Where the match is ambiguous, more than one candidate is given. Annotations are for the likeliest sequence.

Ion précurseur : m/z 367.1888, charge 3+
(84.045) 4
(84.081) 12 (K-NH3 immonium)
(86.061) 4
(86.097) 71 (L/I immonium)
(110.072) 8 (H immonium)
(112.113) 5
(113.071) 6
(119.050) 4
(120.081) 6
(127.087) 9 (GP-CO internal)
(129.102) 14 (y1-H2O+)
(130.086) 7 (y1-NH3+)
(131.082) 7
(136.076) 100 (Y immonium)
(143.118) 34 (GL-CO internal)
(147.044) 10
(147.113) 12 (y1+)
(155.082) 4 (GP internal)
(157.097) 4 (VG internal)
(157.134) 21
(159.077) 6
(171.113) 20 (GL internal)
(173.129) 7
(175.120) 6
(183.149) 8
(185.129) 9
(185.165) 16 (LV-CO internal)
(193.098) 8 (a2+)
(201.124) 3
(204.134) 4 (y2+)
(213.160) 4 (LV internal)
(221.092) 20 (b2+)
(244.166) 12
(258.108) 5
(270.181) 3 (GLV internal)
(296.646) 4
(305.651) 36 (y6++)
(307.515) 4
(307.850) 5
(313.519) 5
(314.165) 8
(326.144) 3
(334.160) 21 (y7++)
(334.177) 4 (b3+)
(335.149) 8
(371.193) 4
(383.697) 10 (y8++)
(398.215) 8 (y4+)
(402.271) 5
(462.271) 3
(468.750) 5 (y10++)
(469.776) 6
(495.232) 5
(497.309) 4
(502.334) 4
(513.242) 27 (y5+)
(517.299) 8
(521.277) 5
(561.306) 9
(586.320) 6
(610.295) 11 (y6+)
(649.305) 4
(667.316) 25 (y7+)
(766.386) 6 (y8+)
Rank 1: YGLVGPN[+0.9840]GHGK
Certainty: very high, 99%
Mods: deamidation on N7
Chemical formula: C49H74N14O15
Monoisotopic mass: 1098.5458 Da
Bond coverage: 9 of 10
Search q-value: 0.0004
Protein's organism: Drosophila melanogaster
Order taken from the database: G8-H9

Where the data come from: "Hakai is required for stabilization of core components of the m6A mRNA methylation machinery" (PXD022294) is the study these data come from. The sample was obtained from Drosophila melanogaster. Conditions of this sample: strain: S2R+; material: cells; genotype: control knockdown (lacZ dsRNA). The peptides result from digestion with trypsin. The fragmentation method was HCD, and the measurements were made on Q Exactive Plus.